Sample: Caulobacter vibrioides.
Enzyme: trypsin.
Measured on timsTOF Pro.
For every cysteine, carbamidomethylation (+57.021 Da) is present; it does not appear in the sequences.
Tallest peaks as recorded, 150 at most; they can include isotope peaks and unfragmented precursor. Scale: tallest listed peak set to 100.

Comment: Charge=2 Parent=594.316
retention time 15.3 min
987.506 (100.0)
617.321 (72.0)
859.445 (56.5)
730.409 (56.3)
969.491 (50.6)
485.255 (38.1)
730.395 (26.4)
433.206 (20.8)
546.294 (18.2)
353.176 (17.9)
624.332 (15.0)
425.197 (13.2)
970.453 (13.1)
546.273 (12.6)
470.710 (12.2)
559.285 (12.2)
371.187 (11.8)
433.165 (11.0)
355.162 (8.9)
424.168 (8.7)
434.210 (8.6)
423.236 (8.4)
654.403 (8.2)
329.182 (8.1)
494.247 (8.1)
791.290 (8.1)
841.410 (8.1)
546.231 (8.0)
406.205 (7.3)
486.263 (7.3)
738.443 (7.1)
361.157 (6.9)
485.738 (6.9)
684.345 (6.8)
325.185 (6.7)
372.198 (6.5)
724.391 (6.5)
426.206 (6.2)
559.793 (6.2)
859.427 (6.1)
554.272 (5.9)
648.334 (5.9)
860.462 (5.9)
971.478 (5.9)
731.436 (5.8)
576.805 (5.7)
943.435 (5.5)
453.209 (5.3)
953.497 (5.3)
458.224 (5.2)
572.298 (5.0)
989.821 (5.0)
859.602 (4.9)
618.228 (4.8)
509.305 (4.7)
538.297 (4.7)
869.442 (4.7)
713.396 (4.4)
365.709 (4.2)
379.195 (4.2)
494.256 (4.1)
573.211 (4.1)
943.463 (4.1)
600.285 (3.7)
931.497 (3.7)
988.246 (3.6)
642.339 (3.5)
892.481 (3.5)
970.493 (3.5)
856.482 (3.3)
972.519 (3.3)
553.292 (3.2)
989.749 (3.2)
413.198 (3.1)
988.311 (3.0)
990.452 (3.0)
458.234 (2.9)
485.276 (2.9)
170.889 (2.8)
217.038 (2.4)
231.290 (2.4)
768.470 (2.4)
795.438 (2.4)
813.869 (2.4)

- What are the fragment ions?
  433.206 y3 | 546.294 y4 | 617.321 y5 | 730.409 y6 | 365.709 y6^2+ | 859.445 y7 | 987.506 y8 | 494.256 y8^2+ | 329.182 b3 | 458.224 b4 | 642.339 b6 | 713.396 y6-NH3 | 969.491 y8-H2O | 485.255 y8-H2O^2+ | 485.738 y8-NH3^2+ | 553.292 b5-H2O | 554.272 b5-NH3 | 624.332 b6-H2O | 434.210 y3 isotope | 970.493 y8-H2O isotope

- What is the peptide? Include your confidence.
  TVQELALEER, 99%

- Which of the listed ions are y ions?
  y3, y4, y5, y6, y7 and y8.